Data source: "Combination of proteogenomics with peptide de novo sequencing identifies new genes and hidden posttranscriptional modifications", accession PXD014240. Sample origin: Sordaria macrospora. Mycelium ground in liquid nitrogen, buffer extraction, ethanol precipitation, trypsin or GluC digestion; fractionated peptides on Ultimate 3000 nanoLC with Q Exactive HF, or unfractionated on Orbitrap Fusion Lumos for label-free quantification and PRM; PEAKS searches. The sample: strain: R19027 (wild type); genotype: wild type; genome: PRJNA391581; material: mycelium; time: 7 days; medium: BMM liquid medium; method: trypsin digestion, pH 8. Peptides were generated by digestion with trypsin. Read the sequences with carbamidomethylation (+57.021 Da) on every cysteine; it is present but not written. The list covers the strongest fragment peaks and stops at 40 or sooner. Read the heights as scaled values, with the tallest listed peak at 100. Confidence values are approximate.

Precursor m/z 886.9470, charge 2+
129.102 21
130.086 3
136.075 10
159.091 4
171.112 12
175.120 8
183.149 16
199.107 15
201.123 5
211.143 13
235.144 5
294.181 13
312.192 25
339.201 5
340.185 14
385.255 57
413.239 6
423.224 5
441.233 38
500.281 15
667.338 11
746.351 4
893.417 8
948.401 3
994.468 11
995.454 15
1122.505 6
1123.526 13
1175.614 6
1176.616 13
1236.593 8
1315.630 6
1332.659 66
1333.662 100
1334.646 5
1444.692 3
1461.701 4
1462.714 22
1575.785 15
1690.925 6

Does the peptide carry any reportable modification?
No, none to report.

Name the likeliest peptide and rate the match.
TPLEPLQTFMDDPLR (99%)

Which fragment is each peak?
171.112 [a2], 175.120 [y1], 183.149 [PL-28 internal], 199.107 [b2], 211.143 [PL internal], 294.181 [b3-18], 312.192 [b3], 339.201 [PLQ internal], 340.185 [PLE internal], 385.255 [y3], 413.239 [a4], 423.224 [b4-18], 441.233 [b4], 500.281 [y4], 746.351 [y6], 893.417 [y7], 994.468 [y8], 1315.630 [y11-17], 1332.659 [y11], 1333.662 [y11 M+1], 1461.701 [y12]